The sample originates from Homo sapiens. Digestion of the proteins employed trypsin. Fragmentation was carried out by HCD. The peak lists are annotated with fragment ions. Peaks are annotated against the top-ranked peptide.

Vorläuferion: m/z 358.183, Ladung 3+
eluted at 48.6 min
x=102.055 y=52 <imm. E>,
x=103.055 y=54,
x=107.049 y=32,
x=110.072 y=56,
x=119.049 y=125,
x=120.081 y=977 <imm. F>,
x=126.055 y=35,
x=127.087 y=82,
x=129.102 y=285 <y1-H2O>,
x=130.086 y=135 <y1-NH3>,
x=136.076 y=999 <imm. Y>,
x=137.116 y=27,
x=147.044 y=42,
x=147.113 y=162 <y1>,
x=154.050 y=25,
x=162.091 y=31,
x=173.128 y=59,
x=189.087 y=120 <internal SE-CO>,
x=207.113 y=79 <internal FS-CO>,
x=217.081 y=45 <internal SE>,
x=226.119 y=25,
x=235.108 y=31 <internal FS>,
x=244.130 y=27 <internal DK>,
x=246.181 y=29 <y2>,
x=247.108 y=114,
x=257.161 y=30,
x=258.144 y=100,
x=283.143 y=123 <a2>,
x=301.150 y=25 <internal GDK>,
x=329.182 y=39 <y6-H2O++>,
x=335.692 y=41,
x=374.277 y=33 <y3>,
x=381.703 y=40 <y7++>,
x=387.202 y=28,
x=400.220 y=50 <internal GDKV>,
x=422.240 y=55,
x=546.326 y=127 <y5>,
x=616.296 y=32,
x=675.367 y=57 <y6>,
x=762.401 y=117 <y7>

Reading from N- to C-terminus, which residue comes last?
Residue: lysine (K).

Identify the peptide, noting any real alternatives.
* YFSEGDKVK: 99%